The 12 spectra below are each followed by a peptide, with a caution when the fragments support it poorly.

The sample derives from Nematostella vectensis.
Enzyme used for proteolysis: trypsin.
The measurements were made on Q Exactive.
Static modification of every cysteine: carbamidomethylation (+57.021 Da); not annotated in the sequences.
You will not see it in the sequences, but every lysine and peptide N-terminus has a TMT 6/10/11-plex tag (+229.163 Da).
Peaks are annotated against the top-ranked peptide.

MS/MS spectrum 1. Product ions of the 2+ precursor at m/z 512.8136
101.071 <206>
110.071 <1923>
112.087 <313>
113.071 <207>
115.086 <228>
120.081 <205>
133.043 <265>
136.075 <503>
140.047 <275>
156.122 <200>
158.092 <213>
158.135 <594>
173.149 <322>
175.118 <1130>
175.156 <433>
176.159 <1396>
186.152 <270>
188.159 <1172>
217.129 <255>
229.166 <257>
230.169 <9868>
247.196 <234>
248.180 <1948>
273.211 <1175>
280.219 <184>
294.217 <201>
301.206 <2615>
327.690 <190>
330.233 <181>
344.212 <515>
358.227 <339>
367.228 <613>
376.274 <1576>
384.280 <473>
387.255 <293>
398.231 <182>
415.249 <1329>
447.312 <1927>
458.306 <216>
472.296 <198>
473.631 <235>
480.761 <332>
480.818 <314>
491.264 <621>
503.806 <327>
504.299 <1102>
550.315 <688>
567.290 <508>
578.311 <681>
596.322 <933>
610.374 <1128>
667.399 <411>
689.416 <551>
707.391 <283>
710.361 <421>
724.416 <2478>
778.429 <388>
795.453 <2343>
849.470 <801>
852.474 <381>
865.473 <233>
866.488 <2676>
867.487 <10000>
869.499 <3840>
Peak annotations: none made
Best candidate: no peptide assigned

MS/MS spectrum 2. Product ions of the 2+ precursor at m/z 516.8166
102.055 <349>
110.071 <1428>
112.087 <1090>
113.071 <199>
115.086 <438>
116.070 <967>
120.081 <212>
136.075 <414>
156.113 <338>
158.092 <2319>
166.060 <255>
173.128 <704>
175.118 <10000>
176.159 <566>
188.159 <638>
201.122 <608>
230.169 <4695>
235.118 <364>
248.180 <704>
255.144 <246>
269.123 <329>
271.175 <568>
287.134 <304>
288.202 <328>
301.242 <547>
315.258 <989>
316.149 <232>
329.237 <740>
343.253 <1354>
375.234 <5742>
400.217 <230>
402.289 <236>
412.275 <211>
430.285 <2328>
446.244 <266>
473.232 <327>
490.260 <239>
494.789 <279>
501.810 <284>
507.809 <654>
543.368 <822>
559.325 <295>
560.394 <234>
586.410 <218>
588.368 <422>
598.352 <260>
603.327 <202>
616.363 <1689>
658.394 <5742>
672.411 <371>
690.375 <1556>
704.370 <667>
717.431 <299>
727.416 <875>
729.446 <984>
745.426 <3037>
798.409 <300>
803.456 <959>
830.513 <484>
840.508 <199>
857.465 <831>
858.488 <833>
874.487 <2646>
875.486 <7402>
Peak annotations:
m/z 175.118: y(1)+ +R
m/z 288.202: y(2)+ +L
m/z 375.234: y(3)+ +S
m/z 490.260: y(4)+ +D
m/z 690.375: y(6)+ +SI
m/z 343.253: b(1)+ +L
m/z 430.285: b(2)+ +S
m/z 543.368: b(3)+ +I
m/z 658.394: b(4)+ +D
m/z 745.426: b(5)+ +S
m/z 158.092: y(1)-NH3+
m/z 271.175: y(2)-NH3+
m/z 473.232: y(4)-NH3+
m/z 412.275: b(2)-H2O+
m/z 727.416: b(5)-H2O+
m/z 315.258: a(1)+
m/z 402.289: a(2)+
m/z 717.431: a(5)+
m/z 507.809: p-H2O++
m/z 173.128: int. SI-CO
m/z 201.122: int. SI
m/z 316.149: int. SID
m/z 112.087: imm. R-NH3
m/z 230.169: intact tag
Best candidate: LSIDSLR
Probability correct: 85%
Close rivals: other (confidence 15%)
Formula: C42[13C]4H82N11[15N]O14
Precursor error: +0.8 ppm
Bond coverage: 6 of 6
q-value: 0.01

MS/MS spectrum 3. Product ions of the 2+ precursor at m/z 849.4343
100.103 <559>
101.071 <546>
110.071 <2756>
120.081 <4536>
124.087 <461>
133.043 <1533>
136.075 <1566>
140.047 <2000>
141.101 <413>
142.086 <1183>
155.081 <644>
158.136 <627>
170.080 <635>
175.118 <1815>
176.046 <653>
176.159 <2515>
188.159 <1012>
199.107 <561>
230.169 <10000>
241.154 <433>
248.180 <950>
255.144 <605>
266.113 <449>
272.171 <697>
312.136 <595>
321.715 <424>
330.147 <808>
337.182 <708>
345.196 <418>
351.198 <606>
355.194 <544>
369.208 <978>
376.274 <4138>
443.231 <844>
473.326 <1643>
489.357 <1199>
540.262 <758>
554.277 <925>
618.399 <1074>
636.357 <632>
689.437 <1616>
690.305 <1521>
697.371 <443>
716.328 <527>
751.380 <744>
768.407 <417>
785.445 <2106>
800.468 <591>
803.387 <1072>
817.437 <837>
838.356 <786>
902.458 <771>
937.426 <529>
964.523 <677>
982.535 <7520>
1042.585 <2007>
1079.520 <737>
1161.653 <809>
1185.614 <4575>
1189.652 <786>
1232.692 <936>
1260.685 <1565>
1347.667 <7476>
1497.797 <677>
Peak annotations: none made
Best candidate: unassigned

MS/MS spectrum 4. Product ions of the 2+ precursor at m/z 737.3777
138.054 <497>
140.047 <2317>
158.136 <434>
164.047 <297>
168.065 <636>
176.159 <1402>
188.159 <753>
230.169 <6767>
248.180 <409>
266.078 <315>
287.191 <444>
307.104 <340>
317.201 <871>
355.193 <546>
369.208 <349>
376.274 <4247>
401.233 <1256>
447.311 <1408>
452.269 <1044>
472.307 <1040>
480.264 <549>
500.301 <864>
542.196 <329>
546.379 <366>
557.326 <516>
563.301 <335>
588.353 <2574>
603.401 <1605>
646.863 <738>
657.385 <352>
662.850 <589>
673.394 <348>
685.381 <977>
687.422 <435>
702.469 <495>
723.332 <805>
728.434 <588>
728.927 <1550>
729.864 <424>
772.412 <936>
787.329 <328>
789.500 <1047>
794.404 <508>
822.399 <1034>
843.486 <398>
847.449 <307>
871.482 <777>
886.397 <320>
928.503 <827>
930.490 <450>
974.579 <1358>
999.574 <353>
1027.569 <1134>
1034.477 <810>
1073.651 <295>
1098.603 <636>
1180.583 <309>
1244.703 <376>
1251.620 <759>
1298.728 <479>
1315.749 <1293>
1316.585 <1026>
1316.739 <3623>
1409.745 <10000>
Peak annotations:
m/z 376.274: y(1)+ +K
m/z 588.353: y(3)+ +PD
m/z 687.422: y(4)+ +V
m/z 847.449: y(5)+ +C
m/z 317.201: b(1)+ +S
m/z 480.264: b(2)+ +Y
m/z 787.329: b(4)+ +M[Oxidation]C
m/z 886.397: b(5)+ +V
m/z 930.490: y(6)-CH4SO+
m/z 563.301: b(3)-CH4SO+
m/z 723.332: b(4)-CH4SO+
m/z 822.399: b(5)-CH4SO+
m/z 1034.477: b(7)-CH4SO+
m/z 452.269: a(2)+
m/z 230.169: intact tag
Best candidate: SYM[Oxidation]CVPDK
Probability correct: 90%
Formula: C58[13C]8H106N12[15N]2O19S2
Precursor error: -0.0 ppm
Bond coverage: 6 of 7
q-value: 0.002

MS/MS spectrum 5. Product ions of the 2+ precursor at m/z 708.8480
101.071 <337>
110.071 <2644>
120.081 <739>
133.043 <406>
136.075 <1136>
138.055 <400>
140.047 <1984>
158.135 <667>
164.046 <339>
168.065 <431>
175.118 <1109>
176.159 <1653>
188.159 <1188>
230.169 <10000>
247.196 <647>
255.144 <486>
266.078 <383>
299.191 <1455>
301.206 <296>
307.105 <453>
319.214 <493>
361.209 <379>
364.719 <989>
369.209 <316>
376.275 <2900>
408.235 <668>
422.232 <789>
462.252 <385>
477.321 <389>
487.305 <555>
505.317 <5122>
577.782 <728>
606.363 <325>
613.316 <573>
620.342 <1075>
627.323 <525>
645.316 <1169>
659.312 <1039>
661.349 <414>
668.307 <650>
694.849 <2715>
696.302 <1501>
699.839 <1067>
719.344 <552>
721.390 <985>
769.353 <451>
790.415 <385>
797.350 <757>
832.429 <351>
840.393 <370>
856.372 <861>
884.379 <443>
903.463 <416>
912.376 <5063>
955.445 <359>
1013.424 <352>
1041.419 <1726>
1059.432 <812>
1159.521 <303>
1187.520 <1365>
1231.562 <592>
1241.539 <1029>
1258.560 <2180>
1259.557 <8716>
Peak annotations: none made
Best candidate: no reliable match

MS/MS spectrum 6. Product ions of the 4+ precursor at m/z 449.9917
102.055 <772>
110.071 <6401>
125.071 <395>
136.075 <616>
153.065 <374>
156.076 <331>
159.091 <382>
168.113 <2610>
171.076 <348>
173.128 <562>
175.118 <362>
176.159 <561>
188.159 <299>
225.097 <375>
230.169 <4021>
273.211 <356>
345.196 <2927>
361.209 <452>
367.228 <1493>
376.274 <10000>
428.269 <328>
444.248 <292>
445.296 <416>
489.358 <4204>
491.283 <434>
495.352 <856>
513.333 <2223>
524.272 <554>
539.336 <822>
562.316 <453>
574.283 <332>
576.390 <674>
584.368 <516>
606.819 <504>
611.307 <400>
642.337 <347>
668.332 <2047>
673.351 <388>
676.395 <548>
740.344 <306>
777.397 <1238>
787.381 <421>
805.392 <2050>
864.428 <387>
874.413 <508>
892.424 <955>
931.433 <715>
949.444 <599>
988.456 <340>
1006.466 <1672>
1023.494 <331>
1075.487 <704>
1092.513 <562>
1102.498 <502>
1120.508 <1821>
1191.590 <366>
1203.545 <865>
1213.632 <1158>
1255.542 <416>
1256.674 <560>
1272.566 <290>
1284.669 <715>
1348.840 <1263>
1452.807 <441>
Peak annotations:
m/z 376.274: y(1)+ +K
m/z 489.358: y(2)+ +L
m/z 576.390: y(3)+ +S
m/z 367.228: b(1)+ +H
m/z 668.332: b(3)+ +WD
m/z 805.392: b(4)+ +H
m/z 892.424: b(5)+ +S
m/z 949.444: b(6)+ +G
m/z 1006.466: b(7)+ +G
m/z 1120.508: b(8)+ +N
m/z 787.381: b(4)-H2O+
m/z 874.413: b(5)-H2O+
m/z 931.433: b(6)-H2O+
m/z 988.456: b(7)-H2O+
m/z 1102.498: b(8)-H2O+
m/z 1203.545: b(9)-H2O+
m/z 777.397: a(4)+
m/z 864.428: a(5)+
m/z 1092.513: a(8)+
m/z 225.097: int. HS
m/z 110.071: imm. H
m/z 159.091: imm. W
m/z 230.169: intact tag
Best candidate: HWDHSGGNTSLK
Probability correct: 99%
Formula: C73[13C]8H123N21[15N]2O23
Precursor error: +0.3 ppm
Bond coverage: 10 of 11
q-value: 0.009

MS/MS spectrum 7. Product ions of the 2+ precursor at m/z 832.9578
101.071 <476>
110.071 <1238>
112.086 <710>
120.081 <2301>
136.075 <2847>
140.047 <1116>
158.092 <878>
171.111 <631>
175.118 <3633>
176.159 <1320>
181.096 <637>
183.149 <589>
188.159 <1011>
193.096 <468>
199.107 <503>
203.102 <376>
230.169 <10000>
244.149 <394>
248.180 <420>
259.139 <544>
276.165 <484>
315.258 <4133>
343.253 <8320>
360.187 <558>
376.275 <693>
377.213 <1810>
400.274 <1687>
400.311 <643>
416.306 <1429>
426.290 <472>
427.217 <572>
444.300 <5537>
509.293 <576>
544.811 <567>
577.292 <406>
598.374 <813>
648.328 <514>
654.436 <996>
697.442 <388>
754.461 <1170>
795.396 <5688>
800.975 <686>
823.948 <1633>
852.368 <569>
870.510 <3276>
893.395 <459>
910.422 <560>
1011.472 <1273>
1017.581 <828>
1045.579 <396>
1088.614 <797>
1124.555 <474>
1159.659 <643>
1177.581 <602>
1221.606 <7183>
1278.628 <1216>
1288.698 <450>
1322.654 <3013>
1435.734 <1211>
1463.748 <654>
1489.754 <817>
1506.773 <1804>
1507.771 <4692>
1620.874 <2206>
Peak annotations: none made
Best candidate: not identified

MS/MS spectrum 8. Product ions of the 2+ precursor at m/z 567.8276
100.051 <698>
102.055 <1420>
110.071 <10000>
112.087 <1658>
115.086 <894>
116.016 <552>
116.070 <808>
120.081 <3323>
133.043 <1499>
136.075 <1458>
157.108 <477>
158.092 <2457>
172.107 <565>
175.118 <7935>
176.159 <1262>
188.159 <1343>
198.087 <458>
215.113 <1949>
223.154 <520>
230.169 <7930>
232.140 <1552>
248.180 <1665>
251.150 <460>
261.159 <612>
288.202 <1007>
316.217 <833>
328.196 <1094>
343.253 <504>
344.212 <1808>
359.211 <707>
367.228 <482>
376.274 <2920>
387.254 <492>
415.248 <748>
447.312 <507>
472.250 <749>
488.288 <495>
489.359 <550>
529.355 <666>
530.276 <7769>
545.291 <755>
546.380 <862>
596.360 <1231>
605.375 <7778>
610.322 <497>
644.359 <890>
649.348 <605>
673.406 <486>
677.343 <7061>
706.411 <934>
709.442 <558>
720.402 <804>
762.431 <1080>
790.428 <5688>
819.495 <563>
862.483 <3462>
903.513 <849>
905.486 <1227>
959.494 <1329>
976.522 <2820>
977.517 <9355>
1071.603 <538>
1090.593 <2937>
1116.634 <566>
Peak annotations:
m/z 175.118: y(1)+ +R
m/z 232.140: y(2)+ +G
m/z 605.375: y(5)+ +FLI
m/z 720.402: y(6)+ +D
m/z 344.212: b(1)+ +N
m/z 415.248: b(2)+ +A
m/z 530.276: b(3)+ +D
m/z 677.343: b(4)+ +F
m/z 790.428: b(5)+ +L
m/z 903.513: b(6)+ +I
m/z 157.108: y(1)-H2O+
m/z 158.092: y(1)-NH3+
m/z 215.113: y(2)-NH3+
m/z 328.196: y(3)-NH3+
m/z 316.217: a(1)+
m/z 387.254: a(2)+
m/z 649.348: a(4)+
m/z 762.431: a(5)+
m/z 261.159: int. FL
m/z 112.087: imm. R-NH3
m/z 120.081: imm. F
m/z 230.169: intact tag
Best candidate: NADFLIGR
Probability correct: 95%
Formula: C48[13C]4H84N13[15N]O14
Precursor error: +0.9 ppm
Bond coverage: 7 of 7
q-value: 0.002

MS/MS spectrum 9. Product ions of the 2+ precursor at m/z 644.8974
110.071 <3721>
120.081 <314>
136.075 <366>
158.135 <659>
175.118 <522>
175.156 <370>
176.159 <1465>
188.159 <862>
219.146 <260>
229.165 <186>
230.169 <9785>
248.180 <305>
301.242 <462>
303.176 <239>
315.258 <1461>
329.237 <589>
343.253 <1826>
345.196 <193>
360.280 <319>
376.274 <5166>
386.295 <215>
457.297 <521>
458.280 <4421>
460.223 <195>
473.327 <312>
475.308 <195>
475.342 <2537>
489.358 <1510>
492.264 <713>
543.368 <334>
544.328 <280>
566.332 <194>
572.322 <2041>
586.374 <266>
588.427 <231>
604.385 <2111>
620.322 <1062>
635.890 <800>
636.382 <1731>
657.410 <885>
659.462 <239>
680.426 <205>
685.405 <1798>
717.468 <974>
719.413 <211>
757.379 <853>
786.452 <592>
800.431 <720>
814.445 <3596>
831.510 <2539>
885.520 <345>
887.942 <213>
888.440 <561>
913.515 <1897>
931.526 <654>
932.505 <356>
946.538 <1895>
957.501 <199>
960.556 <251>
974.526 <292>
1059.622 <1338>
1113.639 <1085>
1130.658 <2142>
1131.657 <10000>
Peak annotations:
m/z 376.274: y(1)+ +K
m/z 475.342: y(2)+ +V
m/z 604.385: y(3)+ +E
m/z 717.468: y(4)+ +L
m/z 831.510: y(5)+ +N
m/z 946.538: y(6)+ +D
m/z 343.253: b(1)+ +L
m/z 458.280: b(2)+ +D
m/z 572.322: b(3)+ +N
m/z 685.405: b(4)+ +L
m/z 814.445: b(5)+ +E
m/z 913.515: b(6)+ +V
m/z 586.374: y(3)-H2O+
m/z 315.258: a(1)+
m/z 544.328: a(3)+
m/z 657.410: a(4)+
m/z 786.452: a(5)+
m/z 885.520: a(6)+
m/z 635.890: p-H2O++
m/z 636.382: p-NH3++
m/z 230.169: intact tag
Best candidate: LDNLEVK
Probability correct: 90%
Formula: C52[13C]8H103N11[15N]2O17
Precursor error: -0.1 ppm
Bond coverage: 6 of 6
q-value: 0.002

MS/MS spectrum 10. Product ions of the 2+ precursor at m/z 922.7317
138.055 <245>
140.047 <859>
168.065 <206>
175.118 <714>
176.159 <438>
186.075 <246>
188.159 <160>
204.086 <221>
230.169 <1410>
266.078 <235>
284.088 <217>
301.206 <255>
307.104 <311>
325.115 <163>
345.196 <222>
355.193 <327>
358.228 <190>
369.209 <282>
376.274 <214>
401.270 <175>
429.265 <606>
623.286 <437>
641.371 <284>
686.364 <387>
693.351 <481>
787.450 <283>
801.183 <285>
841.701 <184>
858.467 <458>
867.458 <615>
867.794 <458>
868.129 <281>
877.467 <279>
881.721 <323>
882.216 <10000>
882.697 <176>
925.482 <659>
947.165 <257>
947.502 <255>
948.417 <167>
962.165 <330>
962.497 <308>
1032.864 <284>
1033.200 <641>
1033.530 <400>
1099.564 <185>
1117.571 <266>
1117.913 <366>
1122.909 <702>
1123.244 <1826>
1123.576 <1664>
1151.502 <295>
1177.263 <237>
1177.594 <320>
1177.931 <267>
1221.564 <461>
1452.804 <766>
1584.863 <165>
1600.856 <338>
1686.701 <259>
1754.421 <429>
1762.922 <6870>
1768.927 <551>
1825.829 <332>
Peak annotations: none made
Best candidate: not identified

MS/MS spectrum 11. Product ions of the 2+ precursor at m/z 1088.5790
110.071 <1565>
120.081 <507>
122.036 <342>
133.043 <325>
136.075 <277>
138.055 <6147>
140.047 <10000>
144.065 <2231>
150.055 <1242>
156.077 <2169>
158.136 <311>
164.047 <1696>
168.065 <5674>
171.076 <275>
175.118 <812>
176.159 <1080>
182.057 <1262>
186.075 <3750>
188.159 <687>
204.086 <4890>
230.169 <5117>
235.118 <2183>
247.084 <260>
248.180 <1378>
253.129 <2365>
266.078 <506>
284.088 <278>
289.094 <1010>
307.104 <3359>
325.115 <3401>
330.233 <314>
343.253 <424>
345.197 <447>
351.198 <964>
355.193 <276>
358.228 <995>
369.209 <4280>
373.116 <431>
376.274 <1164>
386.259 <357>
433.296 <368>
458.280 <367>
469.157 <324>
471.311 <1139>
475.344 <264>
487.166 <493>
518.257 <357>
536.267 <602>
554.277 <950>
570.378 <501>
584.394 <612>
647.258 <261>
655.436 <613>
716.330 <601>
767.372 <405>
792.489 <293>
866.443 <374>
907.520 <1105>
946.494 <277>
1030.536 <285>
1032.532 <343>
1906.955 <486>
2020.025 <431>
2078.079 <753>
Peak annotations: none made
Best candidate: none found

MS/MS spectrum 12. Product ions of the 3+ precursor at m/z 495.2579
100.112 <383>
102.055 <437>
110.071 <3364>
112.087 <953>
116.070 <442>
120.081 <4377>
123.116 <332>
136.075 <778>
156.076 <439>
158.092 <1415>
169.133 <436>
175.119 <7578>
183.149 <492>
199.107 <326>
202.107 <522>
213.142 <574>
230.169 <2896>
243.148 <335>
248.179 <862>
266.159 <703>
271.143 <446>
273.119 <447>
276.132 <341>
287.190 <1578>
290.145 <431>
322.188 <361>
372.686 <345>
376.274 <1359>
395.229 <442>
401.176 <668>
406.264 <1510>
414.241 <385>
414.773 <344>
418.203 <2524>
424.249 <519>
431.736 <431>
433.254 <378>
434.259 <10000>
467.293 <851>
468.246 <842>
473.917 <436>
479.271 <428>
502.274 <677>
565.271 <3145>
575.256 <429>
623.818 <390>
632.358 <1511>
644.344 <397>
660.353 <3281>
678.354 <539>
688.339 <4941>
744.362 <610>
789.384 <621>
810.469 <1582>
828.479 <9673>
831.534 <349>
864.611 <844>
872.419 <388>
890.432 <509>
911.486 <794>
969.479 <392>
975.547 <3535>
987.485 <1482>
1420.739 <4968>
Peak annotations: none made
Best candidate: no peptide assigned